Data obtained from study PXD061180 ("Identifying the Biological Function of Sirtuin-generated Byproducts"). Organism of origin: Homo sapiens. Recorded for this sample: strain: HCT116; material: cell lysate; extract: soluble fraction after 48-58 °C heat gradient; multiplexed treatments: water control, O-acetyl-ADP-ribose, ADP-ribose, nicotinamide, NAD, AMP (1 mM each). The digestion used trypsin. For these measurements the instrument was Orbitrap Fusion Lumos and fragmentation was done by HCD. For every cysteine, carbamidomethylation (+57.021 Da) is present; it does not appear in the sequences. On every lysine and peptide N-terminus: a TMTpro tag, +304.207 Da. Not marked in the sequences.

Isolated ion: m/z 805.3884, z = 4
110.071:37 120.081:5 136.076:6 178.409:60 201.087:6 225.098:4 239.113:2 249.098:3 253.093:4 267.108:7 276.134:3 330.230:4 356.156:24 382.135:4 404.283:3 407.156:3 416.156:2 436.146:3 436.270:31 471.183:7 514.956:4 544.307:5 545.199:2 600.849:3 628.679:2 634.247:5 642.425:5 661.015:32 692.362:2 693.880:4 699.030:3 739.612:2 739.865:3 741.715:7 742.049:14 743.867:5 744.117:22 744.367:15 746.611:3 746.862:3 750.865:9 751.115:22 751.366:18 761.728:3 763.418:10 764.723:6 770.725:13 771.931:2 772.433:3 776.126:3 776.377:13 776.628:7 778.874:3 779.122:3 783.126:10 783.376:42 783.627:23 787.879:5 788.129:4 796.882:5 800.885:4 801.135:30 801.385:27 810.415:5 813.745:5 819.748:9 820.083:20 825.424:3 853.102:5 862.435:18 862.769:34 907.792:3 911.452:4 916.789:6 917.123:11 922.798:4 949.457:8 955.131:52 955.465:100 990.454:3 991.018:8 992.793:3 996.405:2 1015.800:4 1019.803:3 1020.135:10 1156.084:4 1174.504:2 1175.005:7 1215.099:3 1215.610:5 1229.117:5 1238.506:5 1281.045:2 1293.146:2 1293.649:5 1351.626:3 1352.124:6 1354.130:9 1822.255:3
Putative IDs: {"VVRPDSELGERPPEDNQSFQYDHEA": 0.99}
Formula: C132[13C]7H209N37[15N]2O49
Share of listed intensity explained: 58%
Bond coverage: 15 of 24
Protein: Reticulocalbin-1 (RCN1, Q15293)
Protein positions: 38-62
Organism: Homo sapiens
Peptide ends: one end was not made by the enzyme
Order not shown by the fragments: V2-R3, P4-D5, S6-E7, G9-E10, P12-D15, H23-A25
Peak assignments: 110.071 immonium H; 120.081 immonium F; 136.076 immonium Y; 201.087 y2-H2O; 330.230 b3++; 356.156 y3; 382.135 DHE internal; 404.283 b1; 407.156 QYD internal; 416.156 YDH internal; 436.270 b5++; 471.183 y4; 514.956 b11+++; 544.307 b7++; 545.199 YDHE internal; 600.849 b8++; 634.247 y5; 642.425 b3-NH3; 661.015 b15+++; 693.880 b10++; 699.030 b16+++; 741.715 b17+++; 742.049 b17+++ 13C; 763.418 b11-NH3++; 770.725 b18+++; 771.931 b11++; 772.433 b11++ 13C; 800.885 p-H2O++++; 801.135 p-NH3++++; 801.385 p-NH3++++ 13C; 819.748 b19+++; 820.083 b19+++ 13C; 862.435 b20+++; 862.769 b20+++ 13C; 916.789 b21+++; 917.123 b21+++ 13C; 955.131 b22+++; 955.465 b22+++ 13C; 991.018 b15++; 996.405 y8; 1174.504 y20++; 1229.117 b19++; 1238.506 y10; 1293.146 b20++; 1293.649 b20++ 13C